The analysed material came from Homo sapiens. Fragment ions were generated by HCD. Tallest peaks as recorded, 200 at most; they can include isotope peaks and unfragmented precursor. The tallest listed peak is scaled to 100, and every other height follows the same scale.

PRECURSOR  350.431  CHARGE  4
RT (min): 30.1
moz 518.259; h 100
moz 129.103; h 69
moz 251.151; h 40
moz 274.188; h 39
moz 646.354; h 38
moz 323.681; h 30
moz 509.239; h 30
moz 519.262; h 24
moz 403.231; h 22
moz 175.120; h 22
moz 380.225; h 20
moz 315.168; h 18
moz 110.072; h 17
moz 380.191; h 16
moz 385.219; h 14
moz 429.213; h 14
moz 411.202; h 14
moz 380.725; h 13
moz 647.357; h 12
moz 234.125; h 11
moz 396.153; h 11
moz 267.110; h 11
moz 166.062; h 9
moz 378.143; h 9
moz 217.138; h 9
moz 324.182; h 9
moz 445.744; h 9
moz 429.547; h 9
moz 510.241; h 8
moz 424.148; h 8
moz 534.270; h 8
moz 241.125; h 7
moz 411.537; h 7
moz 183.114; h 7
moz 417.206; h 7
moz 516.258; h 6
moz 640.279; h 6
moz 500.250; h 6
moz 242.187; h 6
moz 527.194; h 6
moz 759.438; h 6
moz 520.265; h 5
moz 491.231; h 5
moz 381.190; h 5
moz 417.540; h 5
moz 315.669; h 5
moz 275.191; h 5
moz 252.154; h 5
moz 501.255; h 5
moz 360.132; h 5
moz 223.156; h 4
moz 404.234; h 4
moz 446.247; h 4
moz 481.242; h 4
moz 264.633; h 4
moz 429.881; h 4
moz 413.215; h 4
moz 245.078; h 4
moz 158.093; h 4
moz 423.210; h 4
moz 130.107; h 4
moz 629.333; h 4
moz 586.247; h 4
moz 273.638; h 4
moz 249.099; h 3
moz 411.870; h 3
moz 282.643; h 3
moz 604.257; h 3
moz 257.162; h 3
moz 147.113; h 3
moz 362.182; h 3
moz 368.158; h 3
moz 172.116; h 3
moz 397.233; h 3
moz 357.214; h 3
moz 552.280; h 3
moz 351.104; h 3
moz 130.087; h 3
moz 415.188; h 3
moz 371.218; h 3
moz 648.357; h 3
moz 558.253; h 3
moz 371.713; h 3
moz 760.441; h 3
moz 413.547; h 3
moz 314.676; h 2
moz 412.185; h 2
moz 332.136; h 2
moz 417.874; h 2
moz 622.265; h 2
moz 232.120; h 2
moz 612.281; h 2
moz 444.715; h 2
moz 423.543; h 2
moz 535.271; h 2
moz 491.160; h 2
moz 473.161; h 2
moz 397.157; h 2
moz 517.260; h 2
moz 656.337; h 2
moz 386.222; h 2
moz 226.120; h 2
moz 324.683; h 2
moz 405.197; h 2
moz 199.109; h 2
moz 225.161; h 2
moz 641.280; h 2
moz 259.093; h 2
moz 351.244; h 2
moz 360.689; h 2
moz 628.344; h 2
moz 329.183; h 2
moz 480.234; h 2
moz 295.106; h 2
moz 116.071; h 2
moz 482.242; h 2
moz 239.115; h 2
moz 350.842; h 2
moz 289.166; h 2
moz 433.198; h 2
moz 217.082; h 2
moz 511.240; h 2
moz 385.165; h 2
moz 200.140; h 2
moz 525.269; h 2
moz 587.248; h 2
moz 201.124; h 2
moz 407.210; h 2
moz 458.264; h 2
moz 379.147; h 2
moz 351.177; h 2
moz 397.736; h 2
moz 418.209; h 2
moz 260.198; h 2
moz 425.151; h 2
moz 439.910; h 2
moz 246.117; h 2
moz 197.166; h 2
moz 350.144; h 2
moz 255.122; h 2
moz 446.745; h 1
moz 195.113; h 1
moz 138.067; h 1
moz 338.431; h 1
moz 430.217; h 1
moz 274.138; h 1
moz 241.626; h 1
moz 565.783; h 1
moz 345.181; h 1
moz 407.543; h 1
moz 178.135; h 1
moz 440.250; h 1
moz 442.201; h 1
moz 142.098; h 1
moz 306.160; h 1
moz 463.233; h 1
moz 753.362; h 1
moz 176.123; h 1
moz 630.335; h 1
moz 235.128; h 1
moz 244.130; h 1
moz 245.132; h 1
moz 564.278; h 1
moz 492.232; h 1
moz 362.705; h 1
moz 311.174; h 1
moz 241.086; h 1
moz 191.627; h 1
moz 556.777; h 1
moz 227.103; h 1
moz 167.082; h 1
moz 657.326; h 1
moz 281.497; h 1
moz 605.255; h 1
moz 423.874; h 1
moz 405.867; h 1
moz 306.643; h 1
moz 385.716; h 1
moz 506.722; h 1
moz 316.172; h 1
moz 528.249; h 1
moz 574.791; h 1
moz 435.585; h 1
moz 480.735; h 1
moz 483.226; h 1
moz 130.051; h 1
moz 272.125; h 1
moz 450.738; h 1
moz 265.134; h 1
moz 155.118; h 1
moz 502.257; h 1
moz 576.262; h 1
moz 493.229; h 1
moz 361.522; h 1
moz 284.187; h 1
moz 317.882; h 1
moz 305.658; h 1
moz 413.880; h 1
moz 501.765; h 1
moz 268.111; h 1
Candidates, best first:
1. IHEEMLKDEVR [99%]
Bonds covered: 10 of 10
Residues whose order the peaks leave open: none
Peaks accounted for: y4 = 518.26, b2 = 251.15, y2 = 274.19, y5 = 646.35, y5++ = 323.68, b4 = 509.24, y4 iso1 = 519.26, y3 = 403.23, y1 = 175.12, y6++ = 380.23, y5-NH3++ = 315.17, immonium H = 110.07, b3 = 380.19, y3-H2O = 385.22, y10+++ = 429.21, y6++ iso1 = 380.73, y5 iso1 = 647.36, internal-HEE = 396.15, internal-HE = 267.11, internal-HEE-H2O = 378.14, internal-ML-CO = 217.14, y5++ iso1 = 324.18, y7++ = 445.74, y10+++ iso1 = 429.55, b4 iso1 = 510.24, b5 = 640.28, y4-H2O = 500.25, internal-LK = 242.19, internal-HEEM = 527.19, y6 = 759.44, y4 iso2 = 520.27, b4-H2O = 491.23, b3 iso1 = 381.19, y5-NH3++ iso1 = 315.67, y2 iso1 = 275.19, b2 iso1 = 252.15, a2 = 223.16, y3 iso1 = 404.23, y7++ iso1 = 446.25, a4 = 481.24, y10+++ iso2 = 429.88, internal-DE = 245.08, y1-NH3 = 158.09, y5-NH3 = 629.33, internal-HE-H2O = 249.10, y2-NH3 = 257.16, b3-H2O = 362.18, internal-LKD = 357.21, y6-H2O++ = 371.22, y5 iso2 = 648.36, y6-NH3++ = 371.71, y6 iso1 = 760.44, y5-H2O++ = 314.68, b5-H2O = 622.27, a5 = 612.28, internal-HEE iso1 = 397.16, y3-H2O iso1 = 386.22, y5++ iso2 = 324.68, b5 iso1 = 641.28, internal-EE = 259.09, y5-H2O = 628.34, a4 iso1 = 482.24, internal-HE-CO = 239.12, internal-DE-CO = 217.08, b4 iso2 = 511.24, internal-HEE-H2O iso1 = 379.15, b4-H2O++ = 246.12, b4++ = 255.12, y7++ iso2 = 446.75, y10+++ iso3 = 430.22, y9-H2O++ = 565.78, b6 = 753.36, y1 iso1 = 176.12, y5-NH3 iso1 = 630.34, internal-KD = 244.13, internal-ML = 245.13, b4-H2O iso1 = 492.23, y5-NH3++ iso2 = 316.17, y9++ = 574.79, internal-HE iso1 = 268.11